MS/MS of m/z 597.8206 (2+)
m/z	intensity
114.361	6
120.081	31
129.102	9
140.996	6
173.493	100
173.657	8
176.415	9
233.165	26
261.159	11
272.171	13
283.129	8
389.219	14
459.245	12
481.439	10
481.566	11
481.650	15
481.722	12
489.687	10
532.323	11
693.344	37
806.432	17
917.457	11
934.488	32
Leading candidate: FLQLC[+58.0055]IFPR 99%
Modifications: carboxymethylation on C5; Calculated mass: 1193.6267 Da; Precursor mass error: -0.0 ppm; Matched intensity: 48%; Backbone bonds with an ion: 5 of 8; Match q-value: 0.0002; Protein: THO complex subunit 2 (THOC2, Q8NI27); Neutral mass: 1193.627 Da; Residues the ladder does not order: F1-L2, I6-F7, P8-R9
Annotation: 120.081 [immonium F] | 233.165 [a2] | 261.159 [b2] | 272.171 [y2] | 389.219 [b3] | 532.323 [y4] | 693.344 [y5] | 806.432 [y6] | 917.457 [y7-NH3] | 934.488 [y7]

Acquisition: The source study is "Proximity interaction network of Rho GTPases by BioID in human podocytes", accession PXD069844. Species of origin: Homo sapiens. Conditions of this sample: material: immortalized podocytes, streptavidin pulldown; treatment: BioID bait Rac1; genotype: wild type. Peptides were generated by digestion with trypsin. Data acquired on Orbitrap Fusion.